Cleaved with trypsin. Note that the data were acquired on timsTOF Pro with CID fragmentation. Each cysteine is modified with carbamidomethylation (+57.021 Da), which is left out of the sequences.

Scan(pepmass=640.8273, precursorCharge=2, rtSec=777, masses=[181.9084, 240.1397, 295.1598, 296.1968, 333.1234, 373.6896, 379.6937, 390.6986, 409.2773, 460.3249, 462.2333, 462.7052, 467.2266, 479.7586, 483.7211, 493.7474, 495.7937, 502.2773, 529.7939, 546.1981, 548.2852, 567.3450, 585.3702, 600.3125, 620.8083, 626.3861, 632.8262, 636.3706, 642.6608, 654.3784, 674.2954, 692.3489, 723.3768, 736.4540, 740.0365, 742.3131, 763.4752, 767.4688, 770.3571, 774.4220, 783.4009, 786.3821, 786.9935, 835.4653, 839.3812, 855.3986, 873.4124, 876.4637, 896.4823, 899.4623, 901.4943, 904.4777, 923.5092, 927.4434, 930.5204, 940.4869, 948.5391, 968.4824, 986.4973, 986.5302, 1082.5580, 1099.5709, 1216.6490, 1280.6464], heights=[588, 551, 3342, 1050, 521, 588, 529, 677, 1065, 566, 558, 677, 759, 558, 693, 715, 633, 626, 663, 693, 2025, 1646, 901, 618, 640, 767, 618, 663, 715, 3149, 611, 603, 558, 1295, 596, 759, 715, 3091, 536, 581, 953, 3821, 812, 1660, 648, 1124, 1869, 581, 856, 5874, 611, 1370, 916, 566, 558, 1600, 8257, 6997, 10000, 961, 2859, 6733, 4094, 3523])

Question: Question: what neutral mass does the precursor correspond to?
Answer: From (m/z − 1.00728) × 2 we get 1279.640 Da.

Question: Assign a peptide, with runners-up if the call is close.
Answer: ANM(+15.99)PDKIISLY (0.99)

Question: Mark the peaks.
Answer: y2 at 295.1598; y6 at 736.4540; y8 at 948.5391; y9^2+ at 548.2852; b3 at 333.1234; b7 at 786.3821; b8 at 899.4623; b9 at 986.4973; b9^2+ at 493.7474; b10 at 1099.5709; y8-H2O at 930.5204; b8-CH4SO at 835.4653; b9-H2O at 968.4824; b10-NH3 at 1082.5580; prec at 1280.6464; int(PDKII) at 567.3450; int(PDKIIS) at 654.3784